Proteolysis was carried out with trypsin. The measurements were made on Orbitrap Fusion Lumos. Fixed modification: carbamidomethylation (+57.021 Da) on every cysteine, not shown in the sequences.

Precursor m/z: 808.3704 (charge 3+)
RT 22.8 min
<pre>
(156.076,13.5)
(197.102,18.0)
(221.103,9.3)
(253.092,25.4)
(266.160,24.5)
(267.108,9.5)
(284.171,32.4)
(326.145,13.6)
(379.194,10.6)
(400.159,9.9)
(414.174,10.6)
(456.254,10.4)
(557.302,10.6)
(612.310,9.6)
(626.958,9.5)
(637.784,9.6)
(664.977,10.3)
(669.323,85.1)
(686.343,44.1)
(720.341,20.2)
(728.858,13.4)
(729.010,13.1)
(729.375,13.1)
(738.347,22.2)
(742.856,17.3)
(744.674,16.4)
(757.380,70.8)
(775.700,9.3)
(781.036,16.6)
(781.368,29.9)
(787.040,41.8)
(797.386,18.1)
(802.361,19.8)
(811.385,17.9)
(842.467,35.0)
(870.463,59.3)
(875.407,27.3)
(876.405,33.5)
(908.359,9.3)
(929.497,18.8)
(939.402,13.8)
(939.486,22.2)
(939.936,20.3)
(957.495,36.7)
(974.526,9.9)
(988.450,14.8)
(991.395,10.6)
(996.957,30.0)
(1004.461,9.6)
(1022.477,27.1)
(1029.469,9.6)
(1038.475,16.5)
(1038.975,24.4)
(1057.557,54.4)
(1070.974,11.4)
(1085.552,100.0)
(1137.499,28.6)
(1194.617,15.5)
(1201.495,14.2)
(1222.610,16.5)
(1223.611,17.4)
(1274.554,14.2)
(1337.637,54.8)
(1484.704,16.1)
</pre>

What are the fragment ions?
b10 at 1085.552, b12(2+) at 669.323, b7 at 757.380, b8 at 870.463, b12 at 1337.637, a10 at 1057.557, b6 at 686.343, prec-64(3+) at 787.040, b9 at 957.495, a8 at 842.467, y2 at 284.171, b17(2+) at 996.957, y9-64 at 1137.499, y7-64 at 875.407, y8-64 at 1022.477, int(HD) at 253.092, y2-18 at 266.160, b9-18 at 939.486, y6-64 at 738.347, b16(2+) at 939.936, a9 at 929.497, b2-17 at 197.102, b14(2+) at 811.385, b11 M+1 at 1223.611, b13(2+) at 742.856, b11 at 1222.610, b13 at 1484.704, a11 at 1194.617, b17-17(2+) at 988.450, y10-64 at 1274.554, y9 at 1201.495, y7 at 939.402, b3-17 at 326.145, b7(2+) at 379.194, b5 at 557.302, y3-17 at 414.174, b4 at 456.254, int(HDF) at 400.159, int(HE) at 267.108

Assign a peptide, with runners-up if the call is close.
GRELTEALSQHDFHEQNM[+15.9949]HK
Estimated probability: 0.99